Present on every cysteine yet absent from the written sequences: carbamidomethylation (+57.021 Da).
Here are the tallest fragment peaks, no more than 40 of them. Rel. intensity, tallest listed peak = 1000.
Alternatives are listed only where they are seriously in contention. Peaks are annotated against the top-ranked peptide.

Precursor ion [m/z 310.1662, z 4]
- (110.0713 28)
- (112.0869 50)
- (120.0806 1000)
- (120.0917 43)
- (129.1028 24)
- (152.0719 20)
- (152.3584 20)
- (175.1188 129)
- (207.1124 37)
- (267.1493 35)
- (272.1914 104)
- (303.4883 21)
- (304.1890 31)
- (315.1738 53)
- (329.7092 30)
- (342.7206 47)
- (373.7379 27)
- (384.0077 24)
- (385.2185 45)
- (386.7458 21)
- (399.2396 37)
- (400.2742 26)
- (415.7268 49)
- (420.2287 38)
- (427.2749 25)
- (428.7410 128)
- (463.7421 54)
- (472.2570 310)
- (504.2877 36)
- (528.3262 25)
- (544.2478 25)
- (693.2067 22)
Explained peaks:
175.1188: y1 +R
528.3262: y5
342.7206: y6^2 +R
428.7410: y8^2 +GD
472.2570: y9^2 +S
315.1738: y9^3
420.2287: y8-NH3^2
463.7421: y9-NH3^2
267.1493: a2
112.0869: immonium R-NH3
120.0806: immonium F
Match: FFSGDRGAPKR
Posterior probability: 0.99
Chemical formula: C55H84N18O15
Calculated monoisotopic mass: 1236.6364 Da
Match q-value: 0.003
Organism: Mus musculus
Neutral mass: 1236.636 Da
Residues the ladder does not order: G4-D5, G7-K10

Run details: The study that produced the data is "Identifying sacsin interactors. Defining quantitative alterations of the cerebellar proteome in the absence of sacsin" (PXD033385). The study's record names Homo sapiens and Mus musculus. Sample conditions: strain: C57BL/6; material: cerebellum; genotype: wild type; extract: whole tissue lysate (8 M urea); method: Orbitrap Exploris 480. The peptides come from proteins digested with trypsin. The spectra were recorded with HCD fragmentation.